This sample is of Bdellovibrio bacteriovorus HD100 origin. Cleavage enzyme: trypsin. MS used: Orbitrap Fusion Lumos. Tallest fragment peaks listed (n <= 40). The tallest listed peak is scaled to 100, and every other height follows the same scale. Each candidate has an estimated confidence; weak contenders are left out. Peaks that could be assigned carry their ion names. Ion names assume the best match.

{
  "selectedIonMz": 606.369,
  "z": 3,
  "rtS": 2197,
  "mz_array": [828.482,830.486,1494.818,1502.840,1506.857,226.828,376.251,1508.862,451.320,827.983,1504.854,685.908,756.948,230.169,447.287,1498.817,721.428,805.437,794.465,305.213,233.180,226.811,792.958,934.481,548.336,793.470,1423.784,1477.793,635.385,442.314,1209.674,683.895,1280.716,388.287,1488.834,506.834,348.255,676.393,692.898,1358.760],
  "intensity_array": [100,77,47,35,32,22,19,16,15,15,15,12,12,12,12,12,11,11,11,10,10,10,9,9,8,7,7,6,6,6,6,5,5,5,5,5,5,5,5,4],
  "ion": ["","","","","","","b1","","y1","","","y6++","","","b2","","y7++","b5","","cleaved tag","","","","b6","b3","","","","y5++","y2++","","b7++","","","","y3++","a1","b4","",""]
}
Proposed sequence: [TMTpro]-AATQEEK[TMTpro]K[TMTpro] - 99%
Mods: a TMTpro tag on the N-terminus, a TMTpro tag on K7 and a TMTpro tag on K8
Calculated mass: 1816.0876 Da
Matched intensity: 22%
Bond coverage: 7 of 7
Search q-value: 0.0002
Precursor neutral mass: 1816.085 Da
Order not fixed by the main ion series: none